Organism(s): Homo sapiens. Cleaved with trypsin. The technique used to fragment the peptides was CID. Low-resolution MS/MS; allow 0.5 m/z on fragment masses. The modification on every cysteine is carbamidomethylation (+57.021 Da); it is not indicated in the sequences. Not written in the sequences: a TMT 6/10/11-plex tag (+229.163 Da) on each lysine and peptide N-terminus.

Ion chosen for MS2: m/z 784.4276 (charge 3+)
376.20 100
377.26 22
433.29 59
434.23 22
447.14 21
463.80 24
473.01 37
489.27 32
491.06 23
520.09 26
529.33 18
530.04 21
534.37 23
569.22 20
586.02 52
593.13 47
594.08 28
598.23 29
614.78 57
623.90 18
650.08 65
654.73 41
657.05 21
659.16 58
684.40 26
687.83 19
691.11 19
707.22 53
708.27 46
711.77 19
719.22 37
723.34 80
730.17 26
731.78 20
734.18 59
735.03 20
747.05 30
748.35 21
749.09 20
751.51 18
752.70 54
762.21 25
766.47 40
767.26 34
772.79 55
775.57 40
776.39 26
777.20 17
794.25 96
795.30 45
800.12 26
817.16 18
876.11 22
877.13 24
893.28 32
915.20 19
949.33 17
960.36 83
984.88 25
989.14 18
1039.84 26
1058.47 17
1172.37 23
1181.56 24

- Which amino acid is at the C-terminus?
  It is lysine (K).

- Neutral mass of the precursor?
  That works out to 2350.261 Da: (m/z − 1.00728) × 3.

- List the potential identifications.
  1. VAMQALTLLGACVSNCGK (99%)

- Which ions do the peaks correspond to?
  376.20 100 y1
377.26 22 y1 M+1
433.29 59 y2
434.23 22 y2 M+1
447.14 21 y6^2
463.80 24 none
473.01 37 none
489.27 32 none
491.06 23 none
520.09 26 none
529.33 18 none
530.04 21 none
534.37 23 none
569.22 20 none
586.02 52 b9^2
593.13 47 y3
594.08 28 none
598.23 29 none
614.78 57 b10^2
623.90 18 none
650.08 65 b11^2
654.73 41 none
657.05 21 none
659.16 58 b4
684.40 26 none
687.83 19 none
691.11 19 none
707.22 53 y4
708.27 46 none
711.77 19 none
719.22 37 none
723.34 80 none
730.17 26 b5 or b12^2
731.78 20 none
734.18 59 none
735.03 20 none
747.05 30 none
748.35 21 none
749.09 20 none
751.51 18 none
752.70 54 none
762.21 25 none
766.47 40 none
767.26 34 none
772.79 55 none
775.57 40 none
776.39 26 none
777.20 17 none
794.25 96 y5
795.30 45 y5 M+1
800.12 26 none
817.16 18 none
876.11 22 none
877.13 24 none
893.28 32 y6
915.20 19 none
949.33 17 none
960.36 83 b16^2
984.88 25 none
989.14 18 none
1039.84 26 none
1058.47 17 none
1172.37 23 none
1181.56 24 y9

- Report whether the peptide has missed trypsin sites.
  No, none.

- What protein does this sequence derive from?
  Signal transducing adapter molecule 1 (STAM, Q92783), residues 61 to 78.

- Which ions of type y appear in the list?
  y1, y2, y3, y4, y5, y6 and y9.